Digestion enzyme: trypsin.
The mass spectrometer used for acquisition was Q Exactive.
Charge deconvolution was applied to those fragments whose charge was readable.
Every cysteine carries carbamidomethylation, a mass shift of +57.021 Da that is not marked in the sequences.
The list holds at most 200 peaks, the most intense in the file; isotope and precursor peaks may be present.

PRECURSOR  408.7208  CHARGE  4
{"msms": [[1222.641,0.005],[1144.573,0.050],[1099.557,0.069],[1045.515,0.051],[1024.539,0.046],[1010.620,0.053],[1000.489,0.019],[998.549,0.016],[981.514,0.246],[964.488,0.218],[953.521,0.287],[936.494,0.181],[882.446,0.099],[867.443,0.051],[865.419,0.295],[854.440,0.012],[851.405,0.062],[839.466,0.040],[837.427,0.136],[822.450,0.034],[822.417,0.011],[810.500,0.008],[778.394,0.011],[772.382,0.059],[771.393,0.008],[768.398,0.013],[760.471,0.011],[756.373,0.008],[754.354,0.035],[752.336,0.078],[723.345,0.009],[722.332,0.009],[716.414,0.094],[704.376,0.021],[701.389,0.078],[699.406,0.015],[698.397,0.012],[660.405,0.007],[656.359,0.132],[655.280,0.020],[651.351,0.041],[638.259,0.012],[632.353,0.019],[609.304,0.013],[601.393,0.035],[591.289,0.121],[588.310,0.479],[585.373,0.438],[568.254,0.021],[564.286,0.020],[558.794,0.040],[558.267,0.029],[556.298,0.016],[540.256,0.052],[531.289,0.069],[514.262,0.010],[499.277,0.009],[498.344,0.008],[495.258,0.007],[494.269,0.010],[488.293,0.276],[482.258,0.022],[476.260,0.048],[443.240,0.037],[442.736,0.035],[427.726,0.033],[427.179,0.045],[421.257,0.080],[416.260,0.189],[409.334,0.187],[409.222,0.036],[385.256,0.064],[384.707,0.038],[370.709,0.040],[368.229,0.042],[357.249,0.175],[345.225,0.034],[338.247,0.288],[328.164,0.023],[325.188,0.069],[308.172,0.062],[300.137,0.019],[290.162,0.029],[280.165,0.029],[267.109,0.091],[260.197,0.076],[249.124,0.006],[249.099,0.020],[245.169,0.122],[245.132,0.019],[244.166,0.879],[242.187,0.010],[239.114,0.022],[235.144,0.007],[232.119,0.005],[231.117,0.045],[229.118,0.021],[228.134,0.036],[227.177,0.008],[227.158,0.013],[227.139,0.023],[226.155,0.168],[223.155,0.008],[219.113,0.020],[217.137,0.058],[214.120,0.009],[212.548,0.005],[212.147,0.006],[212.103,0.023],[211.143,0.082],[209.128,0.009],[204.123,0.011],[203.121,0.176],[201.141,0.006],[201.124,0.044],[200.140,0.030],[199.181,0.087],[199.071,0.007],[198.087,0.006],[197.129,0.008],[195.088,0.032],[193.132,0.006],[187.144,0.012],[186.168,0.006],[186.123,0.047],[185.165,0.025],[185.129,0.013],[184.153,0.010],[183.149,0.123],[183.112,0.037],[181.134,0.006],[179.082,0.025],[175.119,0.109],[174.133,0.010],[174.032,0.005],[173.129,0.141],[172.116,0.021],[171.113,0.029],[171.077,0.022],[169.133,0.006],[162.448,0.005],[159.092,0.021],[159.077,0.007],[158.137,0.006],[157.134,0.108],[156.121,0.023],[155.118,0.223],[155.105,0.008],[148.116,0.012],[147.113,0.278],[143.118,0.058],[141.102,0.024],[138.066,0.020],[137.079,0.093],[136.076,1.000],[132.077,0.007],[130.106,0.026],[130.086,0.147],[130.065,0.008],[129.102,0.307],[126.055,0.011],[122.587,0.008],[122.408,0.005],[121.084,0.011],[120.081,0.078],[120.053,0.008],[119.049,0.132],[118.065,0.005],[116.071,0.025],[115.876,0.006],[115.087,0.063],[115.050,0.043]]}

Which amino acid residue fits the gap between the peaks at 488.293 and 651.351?
It works out to 163.058, which fits tyrosine (Y) (residue mass 163.063).

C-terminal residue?
K, that is, lysine.

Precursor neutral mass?
Mass (neutral) 1630.854 Da, computed as (m/z − 1.00728) × 4.

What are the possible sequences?
1) HEKYPLNVYMLPK: 0.99

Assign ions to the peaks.
147.113 -> y1 | 244.166 -> y2 | 122.587 -> y2++ | 357.249 -> y3 | 488.293 -> y4 | 651.351 -> y5 | 267.109 -> b2 | 558.267 -> b4 | 328.164 -> b5++ | 219.113 -> b5+++ | 768.398 -> b6 | 384.707 -> b6++ | 882.446 -> b7 | 981.514 -> b8 | 1144.573 -> b9 | 129.102 -> y1-H2O | 130.086 -> y1-NH3 | 226.155 -> y2-H2O | 227.139 -> y2-NH3 | 249.099 -> b2-H2O | 540.256 -> b4-H2O | 865.419 -> b7-NH3 | 964.488 -> b8-NH3 | 482.258 -> b8-H2O++ | 564.286 -> b9-NH3++ | 239.114 -> a2 | 953.521 -> a8 | 325.188 -> internal PLN | 136.076 -> immonium Y | 130.106 -> y1-H2O isotope | 137.079 -> immonium Y isotope | 148.116 -> y1 isotope | 227.158 -> y2-H2O isotope | 245.169 -> y2 isotope

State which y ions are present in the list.
y1, y2, y3, y4 and y5.

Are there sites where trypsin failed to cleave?
Missed cleavage count: 1; located after K3.